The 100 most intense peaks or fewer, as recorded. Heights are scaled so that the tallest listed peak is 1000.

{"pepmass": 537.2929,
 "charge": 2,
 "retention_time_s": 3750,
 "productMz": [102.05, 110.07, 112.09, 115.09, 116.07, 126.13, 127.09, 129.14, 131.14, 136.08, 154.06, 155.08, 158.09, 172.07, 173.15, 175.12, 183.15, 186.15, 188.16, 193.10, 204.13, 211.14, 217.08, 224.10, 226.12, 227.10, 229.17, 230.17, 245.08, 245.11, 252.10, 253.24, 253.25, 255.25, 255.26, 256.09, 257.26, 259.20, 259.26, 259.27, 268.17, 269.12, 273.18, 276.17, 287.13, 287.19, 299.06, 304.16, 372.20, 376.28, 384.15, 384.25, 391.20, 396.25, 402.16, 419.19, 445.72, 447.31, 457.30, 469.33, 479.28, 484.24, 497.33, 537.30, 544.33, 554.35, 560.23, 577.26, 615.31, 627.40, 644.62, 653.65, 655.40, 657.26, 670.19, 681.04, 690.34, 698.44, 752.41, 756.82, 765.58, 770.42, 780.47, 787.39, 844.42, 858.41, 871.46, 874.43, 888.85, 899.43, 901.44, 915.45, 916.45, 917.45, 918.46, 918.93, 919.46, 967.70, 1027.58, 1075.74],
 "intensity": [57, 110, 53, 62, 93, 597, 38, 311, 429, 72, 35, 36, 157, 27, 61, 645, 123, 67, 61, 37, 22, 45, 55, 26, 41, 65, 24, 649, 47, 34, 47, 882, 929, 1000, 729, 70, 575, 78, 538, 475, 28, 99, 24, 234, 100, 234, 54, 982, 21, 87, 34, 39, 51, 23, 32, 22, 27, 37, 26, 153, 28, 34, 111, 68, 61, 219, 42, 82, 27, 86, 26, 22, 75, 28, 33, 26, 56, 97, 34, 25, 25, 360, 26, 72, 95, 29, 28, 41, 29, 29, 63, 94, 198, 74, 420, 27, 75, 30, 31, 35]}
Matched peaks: imm. E 102.05 | imm. R-NH3 112.09 | tag reporter 126.13 | tag reporter 129.14 | tag reporter 131.14 | y_1-NH3 158.09 | y_1 175.12 | intact tag 230.17 | a_1 259.20 | internal PLG 268.17 | y_2-NH3 287.13 | b_1 287.19 | y_2 304.16 | b_2 384.25 | y_3-NH3 402.16 | y_3 419.19 | a_3 469.33 | internal PLGTD 484.24 | b_3 497.33 | b_4 554.35 | y_5-NH3 560.23 | y_5 577.26 | a_5 627.40 | b_5 655.40 | y_6 690.34 | b_6-H2O 752.41 | b_6 770.42 | y_7 787.39
Best candidate: [TMT6plex]-GPLGTDER (99%)
Modified residues: a TMT 6/10/11-plex tag on the N-terminus; Elemental formula: C42[13C]4H77N12[15N]O16; Bonds covered: 7 of 7; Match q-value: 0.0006; Protein match: ATP synthase subunit alpha (MGAL_10B056553, A0A8B6CRC1); Organism: Mytilus galloprovincialis; Precursor neutral mass: 1072.571 Da

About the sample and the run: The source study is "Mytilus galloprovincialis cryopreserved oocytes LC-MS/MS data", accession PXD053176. Origin (species): Mytilus galloprovincialis. The protease used was trypsin. Instrument: LTQ Orbitrap Elite.